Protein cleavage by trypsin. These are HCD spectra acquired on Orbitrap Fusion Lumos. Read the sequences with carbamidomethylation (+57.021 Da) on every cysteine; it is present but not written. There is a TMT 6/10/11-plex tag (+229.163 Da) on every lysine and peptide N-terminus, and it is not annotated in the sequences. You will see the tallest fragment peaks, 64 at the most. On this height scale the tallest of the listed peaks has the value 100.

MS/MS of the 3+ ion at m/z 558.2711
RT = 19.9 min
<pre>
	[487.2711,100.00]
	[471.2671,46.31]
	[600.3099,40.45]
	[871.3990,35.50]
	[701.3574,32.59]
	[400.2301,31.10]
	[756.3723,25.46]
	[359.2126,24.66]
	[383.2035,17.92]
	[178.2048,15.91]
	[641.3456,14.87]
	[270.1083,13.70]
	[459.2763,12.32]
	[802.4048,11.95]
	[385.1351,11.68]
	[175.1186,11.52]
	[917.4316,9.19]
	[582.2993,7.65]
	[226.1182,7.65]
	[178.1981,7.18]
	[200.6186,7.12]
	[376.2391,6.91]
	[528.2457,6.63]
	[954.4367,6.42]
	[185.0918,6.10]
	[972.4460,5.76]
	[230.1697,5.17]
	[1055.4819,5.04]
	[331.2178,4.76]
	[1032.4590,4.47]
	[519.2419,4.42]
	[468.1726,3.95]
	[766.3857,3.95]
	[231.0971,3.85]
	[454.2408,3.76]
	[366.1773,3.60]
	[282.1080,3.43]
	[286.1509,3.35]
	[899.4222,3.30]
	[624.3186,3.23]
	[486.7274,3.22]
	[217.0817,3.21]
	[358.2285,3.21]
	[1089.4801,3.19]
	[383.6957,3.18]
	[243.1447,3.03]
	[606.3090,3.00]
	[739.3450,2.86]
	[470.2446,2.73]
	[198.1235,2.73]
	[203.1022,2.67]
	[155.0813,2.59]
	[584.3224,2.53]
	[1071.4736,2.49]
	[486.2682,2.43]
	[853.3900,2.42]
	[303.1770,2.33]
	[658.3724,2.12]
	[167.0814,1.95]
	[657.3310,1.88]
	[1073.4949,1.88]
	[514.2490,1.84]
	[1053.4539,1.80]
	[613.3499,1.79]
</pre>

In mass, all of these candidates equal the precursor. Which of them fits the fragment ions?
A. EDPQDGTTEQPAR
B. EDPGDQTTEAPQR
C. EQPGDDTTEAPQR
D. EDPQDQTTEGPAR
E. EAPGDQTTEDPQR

(C)
Matches among the b and y ions: 9 for A, 12 for B, 19 for C, 4 for D and 7 for E.

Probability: 99%
Ions assigned: 155.0813 int PG; 175.1186 y1; 185.0918 int TT-H2O; 198.1235 int QP-CO; 200.6186 y3(2+); 203.1022 int TT; 217.0817 int DT; 226.1182 int QP; 230.1697 whole tag; 231.0971 int TE; 270.1083 int PGD; 286.1509 y2-NH3; 303.1770 y2; 331.2178 a1; 359.2126 b1; 383.2035 y3-NH3; 385.1351 int PGDD; 400.2301 y3; 454.2408 y4-NH3; 459.2763 a2; 470.2446 b2-NH3; 471.2671 y4; 487.2711 b2; 582.2993 y5-H2O; 584.3224 b3; 600.3099 y5; 613.3499 a4; 624.3186 b4-NH3; 641.3456 b4; 701.3574 y6; 739.3450 b5-NH3; 756.3723 b5; 802.4048 y7; 853.3900 b6-H2O; 871.3990 b6; 899.4222 y8-H2O; 917.4316 y8; 954.4367 b7-H2O; 972.4460 b7; 1032.4590 y9; 1055.4819 b8-H2O; 1071.4736 y10-H2O; 1073.4949 b8; 1089.4801 y10